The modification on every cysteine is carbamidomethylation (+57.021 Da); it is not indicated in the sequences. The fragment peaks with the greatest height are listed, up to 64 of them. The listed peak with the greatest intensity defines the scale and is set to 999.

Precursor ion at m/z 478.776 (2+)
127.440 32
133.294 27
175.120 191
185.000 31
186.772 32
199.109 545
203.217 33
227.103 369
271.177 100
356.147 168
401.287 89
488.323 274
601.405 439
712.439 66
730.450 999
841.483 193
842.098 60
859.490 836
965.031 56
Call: PEELSLLR
How sure: confident, 99%
PTMs: none
Formula: C42H73N11O14
Intensity explained: 94%
Bond coverage: 6 of 7
From protein: Fermitin family homolog 3 (FERMT3, Q86UX7)
Taxon: Homo sapiens
Measured neutral mass: 955.537 Da
Marked peaks: {"y1+": 175.120, "a2+": 199.109, "b2+": 227.103, "y2-NH3+": 271.177, "b3+": 356.147, "y3+": 401.287, "y4+": 488.323, "y5+": 601.405, "y6-H2O+": 712.439, "y6+": 730.450, "y7-H2O+": 841.483, "y7+": 859.490}

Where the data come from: Species of origin: Homo sapiens. Peptide fragmentation: HCD.